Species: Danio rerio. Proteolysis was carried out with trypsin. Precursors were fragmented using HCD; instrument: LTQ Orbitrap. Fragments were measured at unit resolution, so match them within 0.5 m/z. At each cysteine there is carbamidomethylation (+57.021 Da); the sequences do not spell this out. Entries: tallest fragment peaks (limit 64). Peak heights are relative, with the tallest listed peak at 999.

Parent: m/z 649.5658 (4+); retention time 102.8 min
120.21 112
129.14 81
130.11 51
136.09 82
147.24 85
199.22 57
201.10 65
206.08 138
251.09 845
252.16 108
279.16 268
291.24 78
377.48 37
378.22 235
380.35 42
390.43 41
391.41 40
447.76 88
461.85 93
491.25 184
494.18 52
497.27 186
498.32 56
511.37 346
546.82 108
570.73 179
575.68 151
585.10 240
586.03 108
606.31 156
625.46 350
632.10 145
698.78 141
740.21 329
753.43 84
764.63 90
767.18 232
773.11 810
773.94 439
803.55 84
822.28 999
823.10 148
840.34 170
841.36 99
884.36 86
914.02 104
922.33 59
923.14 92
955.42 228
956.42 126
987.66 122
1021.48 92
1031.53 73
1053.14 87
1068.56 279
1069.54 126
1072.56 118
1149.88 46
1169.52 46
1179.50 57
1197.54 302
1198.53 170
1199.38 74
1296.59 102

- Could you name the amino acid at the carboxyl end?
  Lysine, written K.

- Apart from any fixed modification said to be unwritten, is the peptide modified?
  No, there is none to report.

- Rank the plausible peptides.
  - MFVIDRIDGDHVELDSFDISGSK (99%)

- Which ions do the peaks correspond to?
  - y1, 147.24
- y3, 291.24
- y7, 753.43
- y7^2, 377.48
- y8, 840.34
- y9, 955.42
- y10, 1068.56
- y11, 1197.54
- y12, 1296.59
- y15^2, 803.55
- y21^3, 773.11
- y22^3, 822.28
- b2, 279.16
- b13^2, 764.63
- y1-H2O, 129.14
- y11-H2O, 1179.50
- a2, 251.09
- y4 or b3, 378.22
- y5 or b4, 491.25
- y6 or b5, 606.31
- y20^3 or b19^3, 740.21
- y19^2 or b18^2, 1053.14
- immonium F, 120.21
- y8 iso1, 841.36
- y9 iso1, 956.42
- y10 iso1, 1069.54
- y11 iso1, 1198.53

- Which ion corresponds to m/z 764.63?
  Ion b13^2 is the peak at m/z 764.63: the first 13 residues (MFVIDRIDGDHVE), charge 2+.

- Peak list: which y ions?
  y1, y3, y7, y8, y9, y10, y11, y12, y15, y21 and y22.